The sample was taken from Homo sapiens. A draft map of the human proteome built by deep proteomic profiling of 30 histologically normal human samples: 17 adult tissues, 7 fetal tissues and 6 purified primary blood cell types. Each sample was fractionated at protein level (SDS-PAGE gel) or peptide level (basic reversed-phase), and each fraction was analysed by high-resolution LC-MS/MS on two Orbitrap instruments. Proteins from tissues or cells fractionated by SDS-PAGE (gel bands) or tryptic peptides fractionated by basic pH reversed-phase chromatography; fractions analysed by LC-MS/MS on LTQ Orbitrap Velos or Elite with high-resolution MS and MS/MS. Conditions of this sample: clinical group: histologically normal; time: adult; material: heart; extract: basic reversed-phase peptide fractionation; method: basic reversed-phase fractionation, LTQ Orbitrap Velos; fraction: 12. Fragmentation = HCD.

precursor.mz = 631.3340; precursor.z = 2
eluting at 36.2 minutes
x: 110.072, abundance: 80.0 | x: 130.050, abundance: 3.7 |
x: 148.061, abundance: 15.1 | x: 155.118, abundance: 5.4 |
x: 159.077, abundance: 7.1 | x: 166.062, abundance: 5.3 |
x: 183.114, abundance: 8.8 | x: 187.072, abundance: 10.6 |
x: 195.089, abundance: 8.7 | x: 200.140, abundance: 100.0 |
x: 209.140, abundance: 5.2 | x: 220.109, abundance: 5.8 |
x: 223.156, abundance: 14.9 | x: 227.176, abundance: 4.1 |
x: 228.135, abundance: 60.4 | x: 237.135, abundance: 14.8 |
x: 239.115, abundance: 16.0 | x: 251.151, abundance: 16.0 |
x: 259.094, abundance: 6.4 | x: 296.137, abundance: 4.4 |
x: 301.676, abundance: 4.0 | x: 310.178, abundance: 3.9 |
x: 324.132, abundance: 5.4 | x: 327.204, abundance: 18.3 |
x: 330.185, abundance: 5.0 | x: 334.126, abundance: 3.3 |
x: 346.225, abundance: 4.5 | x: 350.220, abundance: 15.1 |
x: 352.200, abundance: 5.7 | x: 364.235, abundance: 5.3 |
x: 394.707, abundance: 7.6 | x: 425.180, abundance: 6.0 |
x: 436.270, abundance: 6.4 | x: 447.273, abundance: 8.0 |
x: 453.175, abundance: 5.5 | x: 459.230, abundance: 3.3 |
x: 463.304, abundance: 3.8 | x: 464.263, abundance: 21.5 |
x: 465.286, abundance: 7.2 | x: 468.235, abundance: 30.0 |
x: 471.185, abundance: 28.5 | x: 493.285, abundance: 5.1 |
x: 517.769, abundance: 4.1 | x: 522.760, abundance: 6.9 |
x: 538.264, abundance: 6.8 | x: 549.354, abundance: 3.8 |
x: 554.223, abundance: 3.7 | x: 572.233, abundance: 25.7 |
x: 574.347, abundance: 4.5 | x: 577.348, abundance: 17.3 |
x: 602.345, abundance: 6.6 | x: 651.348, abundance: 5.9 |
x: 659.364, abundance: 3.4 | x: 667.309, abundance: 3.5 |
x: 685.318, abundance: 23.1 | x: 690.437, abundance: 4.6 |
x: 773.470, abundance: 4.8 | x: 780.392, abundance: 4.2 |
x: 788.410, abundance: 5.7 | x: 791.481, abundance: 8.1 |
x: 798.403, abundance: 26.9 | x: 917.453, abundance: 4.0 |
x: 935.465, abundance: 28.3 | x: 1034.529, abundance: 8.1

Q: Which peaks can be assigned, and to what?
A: y1 (148.061), y3 (334.126), y4 (471.185), y5 (572.233), y6 (685.318), y7 (798.403), y8 (935.465), y8(2+) (468.235), y9 (1034.529), y9(2+) (517.769), b2 (228.135), b3 (327.204), b4 (464.263), b5 (577.348), b6 (690.437), b7 (791.481), b9(2+) (493.285), y1-H2O (130.050), y2-H2O (259.094), y4-H2O (453.175), y5-H2O (554.223), y6-H2O (667.309), y7-H2O (780.392), y8-H2O (917.453), y8-H2O(2+) (459.230), b3-NH3 (310.178), b7-H2O (773.470), a2 (200.140), a4 (436.270), a5 (549.354), int. GE-CO (159.077), int. GE (187.072), int. HG (195.089), int. VH-CO (209.140), int. HI-CO (223.156), int. II (227.176), int. VH (237.135), int. TH (239.115), int. HI (251.151), int. THG (296.137), int. HGE (324.132), int. LVH (350.220), int. ITH (352.200), int. HII (364.235), int. THGE (425.180), int. LVHI (463.304), int. HIIT (465.286), imm H (110.072)

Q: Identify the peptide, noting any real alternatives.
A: NLVHIITHGEE
Reliability: 99%
Other contenders: none found

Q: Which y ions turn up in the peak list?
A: y1, y3, y4, y5, y6, y7, y8 and y9.